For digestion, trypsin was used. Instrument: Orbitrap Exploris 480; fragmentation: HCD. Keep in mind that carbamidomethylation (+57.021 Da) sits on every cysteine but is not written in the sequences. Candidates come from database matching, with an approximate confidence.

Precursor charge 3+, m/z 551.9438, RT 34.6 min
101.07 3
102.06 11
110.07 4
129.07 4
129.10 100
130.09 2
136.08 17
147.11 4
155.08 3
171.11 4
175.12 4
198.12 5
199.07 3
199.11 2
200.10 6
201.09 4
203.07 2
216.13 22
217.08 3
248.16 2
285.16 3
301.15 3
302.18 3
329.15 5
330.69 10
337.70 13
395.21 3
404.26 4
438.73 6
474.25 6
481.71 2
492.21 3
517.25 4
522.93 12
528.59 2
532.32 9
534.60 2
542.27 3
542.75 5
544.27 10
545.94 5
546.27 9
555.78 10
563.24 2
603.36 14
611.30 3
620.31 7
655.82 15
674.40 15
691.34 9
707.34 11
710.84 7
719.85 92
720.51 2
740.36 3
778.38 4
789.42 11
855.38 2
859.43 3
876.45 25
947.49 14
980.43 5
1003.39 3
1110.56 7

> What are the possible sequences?
SKGAAEYASDAAQRTK - 0.99

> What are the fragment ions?
imm(Q) at 101.07 | imm(E) at 102.06 | int GA at 129.07 | y1-18 at 129.10 | y1-17 at 130.09 | imm(Y) at 136.08 | y1 at 147.11 | b2-18 at 198.12 | b2-17 at 199.11 | int AQ at 200.10 | int AE at 201.09 | int SD at 203.07 | b2 at 216.13 | y2 at 248.16 | y5(2+) at 302.18 | int GAAE at 329.15 | y6(2+) at 337.70 | y7(2+) at 395.21 | y3 at 404.26 | y8(2+) at 438.73 | y9(2+) at 474.25 | b10-18(2+) at 481.71 | y15(3+) at 522.93 | y4 at 532.32 | b6 at 544.27 | prec-18(3+) at 545.94 | prec-17(3+) at 546.27 | y10(2+) at 555.78 | y5 at 603.36 | y11-18(2+) at 611.30 | y11(2+) at 620.31 | y12(2+) at 655.82 | y6 at 674.40 | y13(2+) at 691.34 | b7 at 707.34 | y14-18(2+) at 710.84 | y14(2+) at 719.85 | b8 at 778.38 | y7 at 789.42 | y8-17 at 859.43 | y8 at 876.45 | y9 at 947.49 | b10 at 980.43 | y10 at 1110.56